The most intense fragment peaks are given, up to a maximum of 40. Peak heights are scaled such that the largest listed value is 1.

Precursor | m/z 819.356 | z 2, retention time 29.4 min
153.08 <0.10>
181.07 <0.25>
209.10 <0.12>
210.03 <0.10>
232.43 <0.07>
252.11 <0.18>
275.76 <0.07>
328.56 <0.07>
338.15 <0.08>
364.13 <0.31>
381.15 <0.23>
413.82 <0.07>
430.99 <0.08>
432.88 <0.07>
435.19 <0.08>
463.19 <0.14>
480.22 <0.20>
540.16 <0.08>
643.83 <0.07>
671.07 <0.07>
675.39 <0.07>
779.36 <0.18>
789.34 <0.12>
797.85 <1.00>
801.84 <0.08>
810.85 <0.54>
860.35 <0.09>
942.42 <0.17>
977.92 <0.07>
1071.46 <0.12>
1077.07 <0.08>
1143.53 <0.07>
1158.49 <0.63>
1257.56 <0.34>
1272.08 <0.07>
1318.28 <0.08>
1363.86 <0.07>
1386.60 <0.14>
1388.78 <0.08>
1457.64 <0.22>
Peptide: [Carbamyl]-HAEVSEYTDNNTSK
Conf.: high, 90%
Other candidates: n/a
Molecular formula: C66H100N20O29
Calculated mass: 1636.6965 Da
Intensity explained: 52%
Source protein: Transcription elongation factor GreA (greA, A0A916NUV3)
Protein positions: 84-97
Interpreted peaks: y7 779.36 | y8 +Y 942.42 | y9 +E 1071.46 | y10 +S 1158.49 | y11 +V 1257.56 | y12 +E 1386.60 | y13 +A 1457.64 | b1 +[Carbamyl]-H 181.07 | b2 +A 252.11 | b3 +E 381.15 | b4 +V 480.22 | y8-NH3^2 463.19 | a1 153.08 | p-NH3^2 810.85

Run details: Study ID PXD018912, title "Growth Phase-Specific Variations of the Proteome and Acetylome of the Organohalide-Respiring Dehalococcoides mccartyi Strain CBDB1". The sample is from Dehalococcoides mccartyi CBDB1. The study examines how the proteome and the lysine acetylome of the organohalide-respiring bacterium Dehalococcoides mccartyi strain CBDB1 change across growth phases when it grows on 1,2,3-trichlorobenzene. Triplicate cultures were harvested in exponential and stationary phase. A second experiment also covered the inoculum and a control culture without electron acceptor, alongside transcript quantification of reductive dehalogenase genes. Protein digestion was performed with trypsin.